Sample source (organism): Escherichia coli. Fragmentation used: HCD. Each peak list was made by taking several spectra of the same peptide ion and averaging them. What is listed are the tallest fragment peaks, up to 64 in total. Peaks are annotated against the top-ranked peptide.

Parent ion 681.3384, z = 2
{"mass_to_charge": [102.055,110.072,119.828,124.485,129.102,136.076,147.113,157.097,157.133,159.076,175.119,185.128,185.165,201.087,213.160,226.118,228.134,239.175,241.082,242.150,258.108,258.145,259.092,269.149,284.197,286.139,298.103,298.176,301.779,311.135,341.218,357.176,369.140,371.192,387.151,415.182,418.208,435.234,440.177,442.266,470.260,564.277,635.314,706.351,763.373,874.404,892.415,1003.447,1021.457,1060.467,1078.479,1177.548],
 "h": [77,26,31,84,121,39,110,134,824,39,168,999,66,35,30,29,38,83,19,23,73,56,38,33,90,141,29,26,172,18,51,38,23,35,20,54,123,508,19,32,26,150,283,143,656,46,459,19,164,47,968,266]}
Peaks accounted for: 185.128: b2 | 1078.479: y10 | 157.133: a2 | 763.373: y7 | 435.234: y3 | 892.415: y8 | 635.314: y5 | 1177.548: y11 | 175.119: y1 | 1021.457: y9 | 564.277: y4 | 706.351: y6 | 286.139: internal-VGE | 157.097: internal-VG | 418.208: y3-NH3 | 129.102: internal-VG-CO | 284.197: b3 | 102.055: imm(E) | 258.108: internal-EGA | 185.165: internal-LV-CO | 415.182: internal-VGEE | 341.218: b4 | 1060.467: y10-H2O | 874.404: y8-H2O | 136.076: imm(Y) | 259.092: internal-EE | 201.087: internal-AE | 442.266: a5 | 213.160: internal-LV | 470.260: b5 | 387.151: internal-EEGA | 1003.447: y9-H2O | 241.082: internal-EE-H2O
Shortlist:
1. ALVGEEGAAEPYR [99%]
Modified residues: none
Chemical formula: C59H92N16O21
Monoisotopic mass: 1360.6623 Da
Share of listed intensity explained: 88%
Cleavages seen: 10 of 12
Protein: Phosphoenolpyruvate carboxylase (ppc, P00864)
Organism: Escherichia coli